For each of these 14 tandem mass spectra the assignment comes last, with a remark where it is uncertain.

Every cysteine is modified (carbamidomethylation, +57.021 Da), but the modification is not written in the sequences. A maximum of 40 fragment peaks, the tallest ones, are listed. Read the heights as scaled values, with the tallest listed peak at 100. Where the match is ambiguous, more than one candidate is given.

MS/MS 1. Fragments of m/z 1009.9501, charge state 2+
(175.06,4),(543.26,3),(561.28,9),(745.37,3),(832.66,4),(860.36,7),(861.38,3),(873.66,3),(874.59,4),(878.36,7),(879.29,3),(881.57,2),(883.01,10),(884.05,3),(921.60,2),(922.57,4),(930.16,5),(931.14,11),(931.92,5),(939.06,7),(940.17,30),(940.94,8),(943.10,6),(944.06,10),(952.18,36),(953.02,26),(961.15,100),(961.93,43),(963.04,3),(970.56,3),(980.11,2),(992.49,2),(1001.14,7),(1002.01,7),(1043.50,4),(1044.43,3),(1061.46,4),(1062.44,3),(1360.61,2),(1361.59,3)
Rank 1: no reliable match

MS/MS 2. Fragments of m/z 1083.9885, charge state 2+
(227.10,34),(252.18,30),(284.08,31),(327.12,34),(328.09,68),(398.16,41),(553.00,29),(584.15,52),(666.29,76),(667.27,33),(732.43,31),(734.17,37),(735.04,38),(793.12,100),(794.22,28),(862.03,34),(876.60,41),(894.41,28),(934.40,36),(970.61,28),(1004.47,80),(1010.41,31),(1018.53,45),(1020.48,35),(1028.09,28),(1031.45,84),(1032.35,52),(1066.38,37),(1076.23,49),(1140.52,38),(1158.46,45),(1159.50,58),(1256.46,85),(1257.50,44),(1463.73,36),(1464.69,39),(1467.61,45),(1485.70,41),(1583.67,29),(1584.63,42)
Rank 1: EGAASPAPETPQPTS(ph)PETSPK(+8) (more likely than not); else EGAASPAPETPQPTSPETS(ph)PK(+8) (less likely)
Ion assignments (best match): 1256.46 y_11+; 1031.45 y_9+; 666.29 y_6+; 1159.50 y_10+; 1032.35 y_9+ iso1; 584.15 b_7+; 1158.46 y_11-H3PO4+; 1257.50 y_11+ iso1; 876.60 y_16++; 1485.70 y_14-H3PO4+; 398.16 b_5-H2O+; 934.40 y_8+; 667.27 y_6+ iso1; 252.18 y_2+; 1583.67 y_14+; 970.61 y_20-H3PO4++; 894.41 b_10-NH3+

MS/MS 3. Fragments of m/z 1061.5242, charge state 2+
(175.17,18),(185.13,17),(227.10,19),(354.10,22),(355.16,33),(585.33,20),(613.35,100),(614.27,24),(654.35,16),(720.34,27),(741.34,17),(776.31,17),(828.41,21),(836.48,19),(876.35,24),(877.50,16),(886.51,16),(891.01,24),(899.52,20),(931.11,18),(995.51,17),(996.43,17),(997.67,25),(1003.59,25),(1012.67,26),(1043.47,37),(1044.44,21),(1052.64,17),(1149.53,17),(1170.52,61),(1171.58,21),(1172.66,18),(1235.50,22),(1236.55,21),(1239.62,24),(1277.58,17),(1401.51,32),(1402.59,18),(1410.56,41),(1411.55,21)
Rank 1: unassigned

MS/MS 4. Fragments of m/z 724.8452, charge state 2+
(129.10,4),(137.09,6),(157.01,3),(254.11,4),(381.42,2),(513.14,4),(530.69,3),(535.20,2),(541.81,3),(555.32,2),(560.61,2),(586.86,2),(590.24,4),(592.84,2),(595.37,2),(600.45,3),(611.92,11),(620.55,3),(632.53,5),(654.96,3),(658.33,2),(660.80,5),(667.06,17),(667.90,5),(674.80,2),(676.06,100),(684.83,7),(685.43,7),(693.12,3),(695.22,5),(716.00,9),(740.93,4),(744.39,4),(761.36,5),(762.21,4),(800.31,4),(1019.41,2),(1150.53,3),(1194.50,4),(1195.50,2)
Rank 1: none found

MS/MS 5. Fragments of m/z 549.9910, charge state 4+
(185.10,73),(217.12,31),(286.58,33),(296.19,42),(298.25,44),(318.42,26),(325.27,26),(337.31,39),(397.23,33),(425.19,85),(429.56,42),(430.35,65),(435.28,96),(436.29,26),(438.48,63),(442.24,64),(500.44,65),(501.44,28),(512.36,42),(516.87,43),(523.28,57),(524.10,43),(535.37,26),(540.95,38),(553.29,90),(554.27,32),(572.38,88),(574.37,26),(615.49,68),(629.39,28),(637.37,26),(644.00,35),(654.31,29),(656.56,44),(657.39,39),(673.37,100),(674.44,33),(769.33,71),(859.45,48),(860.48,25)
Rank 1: R(+10)EEQTDTS(ph)DGESVTHHIR(+10) (more likely than not); else R(+10)EEQTDT(ph)SDGESVTHHIR(+10) (less likely)
Ion assignments (best match): 673.37 y_5+; 435.28 y_3+; 553.29 b_4+; 572.38 y_4+; 425.19 b_3+; 185.10 y_1+; 769.33 b_6+; 523.28 y_9++; 859.45 y_7+; 298.25 y_2+; 296.19 b_2+; 674.44 y_5+ iso1; 397.23 a_3+; 554.27 b_4+ iso1; 654.31 b_5+; 436.29 y_3+ iso1; 535.37 b_4-H2O+; 637.37 b_5-NH3+; 860.48 y_7+ iso1

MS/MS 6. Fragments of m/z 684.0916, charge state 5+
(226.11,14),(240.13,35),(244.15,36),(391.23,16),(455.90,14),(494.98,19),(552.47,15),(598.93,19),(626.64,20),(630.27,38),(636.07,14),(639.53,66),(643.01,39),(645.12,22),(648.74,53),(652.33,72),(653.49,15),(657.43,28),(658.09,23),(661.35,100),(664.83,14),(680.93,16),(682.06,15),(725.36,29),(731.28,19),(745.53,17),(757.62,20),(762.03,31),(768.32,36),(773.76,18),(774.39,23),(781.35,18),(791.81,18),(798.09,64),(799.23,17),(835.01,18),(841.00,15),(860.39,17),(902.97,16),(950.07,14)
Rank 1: EKEIS(ph)DDEAEEEKGEKEEEDKDDEEKPK (almost certain)
Modifications: phosphorylation on S5
Ion assignments: 798.09 y_20+++; 643.01 b_16+++; 630.27 y_5+; 244.15 y_2+; 240.13 b_2-H2O+; 774.39 y_19+++; 645.12 y_16+++; 494.98 y_8++; 731.28 y_18+++; 745.53 y_6+; 860.39 y_7+; 902.97 y_15++; 552.47 y_9++; 841.00 y_21+++; 226.11 y_2-H2O+; 664.83 parent-H3PO4^5

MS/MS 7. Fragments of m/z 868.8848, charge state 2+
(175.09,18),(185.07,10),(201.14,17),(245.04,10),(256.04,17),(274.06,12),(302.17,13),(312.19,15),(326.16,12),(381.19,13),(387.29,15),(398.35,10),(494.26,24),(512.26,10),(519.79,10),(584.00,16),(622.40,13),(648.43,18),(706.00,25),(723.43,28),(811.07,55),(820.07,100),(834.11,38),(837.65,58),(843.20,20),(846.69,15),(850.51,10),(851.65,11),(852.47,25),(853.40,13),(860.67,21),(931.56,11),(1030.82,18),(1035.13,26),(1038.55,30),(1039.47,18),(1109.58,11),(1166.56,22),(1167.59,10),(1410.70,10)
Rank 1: EVDEGAWETKIS(ph)HR (highly likely)
Modifications: phosphorylation on S12
Ion assignments: 820.07 parent-H3PO4++; 1038.55 y_8-H3PO4+; 723.43 y_6-H3PO4+; 706.00 y_12-H3PO4++; 852.47 y_7-H3PO4+; 494.26 y_4-H3PO4+; 1166.56 y_10-H3PO4+; 175.09 y_1+; 1039.47 y_8-H3PO4+ iso1; 648.43 y_11-H3PO4++; 201.14 a_2+; 584.00 y_10-H3PO4++; 312.19 y_2+; 381.19 y_3-H3PO4+; 853.40 y_7-H3PO4+ iso1; 622.40 y_5-H3PO4+; 326.16 b_3-H2O+; 1109.58 y_9-H3PO4+; 519.79 y_8-H3PO4++; 512.26 b_5-H2O+; 1410.70 y_12-H3PO4+; 1167.59 y_10-H3PO4+ iso1

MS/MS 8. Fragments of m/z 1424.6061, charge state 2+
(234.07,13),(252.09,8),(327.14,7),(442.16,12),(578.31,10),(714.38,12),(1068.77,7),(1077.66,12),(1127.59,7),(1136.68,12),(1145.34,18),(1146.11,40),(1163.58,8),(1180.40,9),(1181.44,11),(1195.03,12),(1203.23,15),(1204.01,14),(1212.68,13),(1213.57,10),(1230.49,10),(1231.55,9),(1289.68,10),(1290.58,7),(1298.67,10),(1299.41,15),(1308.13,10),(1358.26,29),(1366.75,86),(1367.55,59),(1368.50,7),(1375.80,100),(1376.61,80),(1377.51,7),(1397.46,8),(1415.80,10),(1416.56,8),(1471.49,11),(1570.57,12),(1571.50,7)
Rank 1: no confident match

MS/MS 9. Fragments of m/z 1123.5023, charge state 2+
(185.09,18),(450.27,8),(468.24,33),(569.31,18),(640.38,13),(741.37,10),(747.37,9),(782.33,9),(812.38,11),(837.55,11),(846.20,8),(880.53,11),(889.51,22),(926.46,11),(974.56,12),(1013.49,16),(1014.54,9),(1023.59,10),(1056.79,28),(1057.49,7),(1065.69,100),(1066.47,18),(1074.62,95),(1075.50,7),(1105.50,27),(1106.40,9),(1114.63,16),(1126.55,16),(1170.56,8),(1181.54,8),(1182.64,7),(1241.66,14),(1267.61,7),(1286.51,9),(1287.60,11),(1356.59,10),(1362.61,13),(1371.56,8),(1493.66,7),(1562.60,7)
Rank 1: EAGLSQS(ph)HDDLSNATATPSVR(+10) (more likely than not); else EAGLS(ph)QSHDDLSNATATPSVR(+10) (less likely)
Ion assignments (best match): 1074.62 parent-H3PO4++; 468.24 y_4+; 889.51 b_18-H3PO4++ or y_17-H3PO4++; 185.09 y_1+; 569.31 y_5+; 1126.55 y_11+; 1114.63 parent-H2O++; 1013.49 y_10+; 1241.66 y_12+; 640.38 y_6+; 974.56 y_19-H3PO4++; 812.38 y_8+; 926.46 y_9+; 741.37 y_7+; 1023.59 y_19++; 1356.59 y_13+; 1014.54 y_10+ iso1; 782.33 y_15-H3PO4++; 747.37 y_14++; 450.27 y_4-H2O+; 1562.60 y_15-H3PO4+; 1493.66 y_14+

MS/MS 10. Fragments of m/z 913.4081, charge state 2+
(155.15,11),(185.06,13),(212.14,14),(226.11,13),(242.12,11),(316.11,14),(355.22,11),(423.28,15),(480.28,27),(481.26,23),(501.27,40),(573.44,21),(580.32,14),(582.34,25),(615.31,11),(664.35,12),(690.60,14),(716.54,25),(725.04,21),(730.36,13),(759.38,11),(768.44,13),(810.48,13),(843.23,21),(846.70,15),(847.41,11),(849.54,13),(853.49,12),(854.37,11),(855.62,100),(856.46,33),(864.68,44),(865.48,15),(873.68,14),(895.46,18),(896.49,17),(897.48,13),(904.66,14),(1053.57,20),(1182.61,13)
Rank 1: unknown

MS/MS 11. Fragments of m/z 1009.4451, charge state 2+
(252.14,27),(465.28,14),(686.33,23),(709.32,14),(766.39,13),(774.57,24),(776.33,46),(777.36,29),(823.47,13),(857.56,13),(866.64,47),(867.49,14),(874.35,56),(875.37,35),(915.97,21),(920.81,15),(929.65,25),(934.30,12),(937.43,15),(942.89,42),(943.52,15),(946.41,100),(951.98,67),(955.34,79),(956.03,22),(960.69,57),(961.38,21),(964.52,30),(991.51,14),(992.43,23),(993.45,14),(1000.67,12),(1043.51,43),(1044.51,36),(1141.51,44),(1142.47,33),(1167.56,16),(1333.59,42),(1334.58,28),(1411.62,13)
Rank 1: unassigned

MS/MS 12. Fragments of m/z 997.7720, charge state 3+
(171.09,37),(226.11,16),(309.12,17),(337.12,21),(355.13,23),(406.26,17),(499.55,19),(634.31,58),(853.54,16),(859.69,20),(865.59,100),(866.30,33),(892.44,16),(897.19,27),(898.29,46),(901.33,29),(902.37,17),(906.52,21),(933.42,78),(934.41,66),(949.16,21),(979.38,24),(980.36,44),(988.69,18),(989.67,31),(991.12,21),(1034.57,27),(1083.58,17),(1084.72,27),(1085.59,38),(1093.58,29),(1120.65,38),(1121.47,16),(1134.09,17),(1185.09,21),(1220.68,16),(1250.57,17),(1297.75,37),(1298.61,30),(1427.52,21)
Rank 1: unknown

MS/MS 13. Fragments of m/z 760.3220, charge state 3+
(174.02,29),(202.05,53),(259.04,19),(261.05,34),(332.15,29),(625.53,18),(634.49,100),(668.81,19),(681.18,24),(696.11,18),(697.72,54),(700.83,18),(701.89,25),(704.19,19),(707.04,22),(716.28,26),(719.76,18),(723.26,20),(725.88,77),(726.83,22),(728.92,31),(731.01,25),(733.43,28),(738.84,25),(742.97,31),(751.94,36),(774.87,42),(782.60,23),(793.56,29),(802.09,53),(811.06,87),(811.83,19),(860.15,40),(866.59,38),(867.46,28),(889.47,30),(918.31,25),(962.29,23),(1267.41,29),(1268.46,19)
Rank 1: NSGSSQGLGGS(ph)PGSHSHTTMANK (highly likely)
Modifications: phosphorylation on S11
Ion assignments: 634.49 y_12++; 811.06 y_17-H3PO4++; 725.88 y_15-H3PO4++; 802.09 y_7+; 202.05 b_2+; 774.87 y_15++; 860.15 y_17++ or b_19-H3PO4++; 261.05 y_2+; 889.47 y_8+; 332.15 y_3+; 1267.41 y_12+; 174.02 a_2+; 731.01 b_8+ or b_16-NH3++; 918.31 y_19-H3PO4++; 782.60 y_16-H3PO4++; 259.04 b_3+; 1268.46 y_12+ iso1; 696.11 b_15++

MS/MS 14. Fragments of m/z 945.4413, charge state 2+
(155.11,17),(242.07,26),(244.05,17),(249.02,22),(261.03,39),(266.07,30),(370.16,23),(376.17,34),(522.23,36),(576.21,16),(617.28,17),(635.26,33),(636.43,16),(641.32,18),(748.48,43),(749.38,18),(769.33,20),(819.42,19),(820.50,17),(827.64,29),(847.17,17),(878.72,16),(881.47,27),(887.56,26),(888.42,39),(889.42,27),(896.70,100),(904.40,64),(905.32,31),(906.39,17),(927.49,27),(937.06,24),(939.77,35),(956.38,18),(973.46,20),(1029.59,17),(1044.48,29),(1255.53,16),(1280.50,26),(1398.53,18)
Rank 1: HQQQLLAS(ph)PGSSTVDNK (more likely than not); else HQQQLLASPGSS(ph)TVDNK (less likely); else HQQQLLASPGS(ph)STVDNK (less likely)
Ion assignments (best match): 896.70 parent-H3PO4++; 904.40 y_9+; 748.48 b_6+; 888.42 b_8-H3PO4+; 261.03 y_2+; 522.23 b_4+; 376.17 y_3+; 635.26 b_5+; 905.32 y_9+ iso1; 266.07 b_2+; 1044.48 y_11-H3PO4+; 889.42 b_8-H3PO4+ iso1; 249.02 b_2-NH3+; 973.46 y_10-H3PO4+; 819.42 b_7+; 749.38 b_6+ iso1; 1398.53 b_13-NH3+; 617.28 b_5-H2O+; 244.05 y_2-NH3+; 636.43 b_5+ iso1; 1255.53 y_12+; 576.21 y_5+

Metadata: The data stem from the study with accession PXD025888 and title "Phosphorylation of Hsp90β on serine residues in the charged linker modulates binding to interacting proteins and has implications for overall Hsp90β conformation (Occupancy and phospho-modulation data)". Sample source (organism): Homo sapiens. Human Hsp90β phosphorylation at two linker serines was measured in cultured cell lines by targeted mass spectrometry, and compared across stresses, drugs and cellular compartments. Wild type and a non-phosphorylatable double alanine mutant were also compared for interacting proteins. Mass spectrometer: Orbitrap Fusion. The fragment scans are low resolution (about ±0.5 m/z).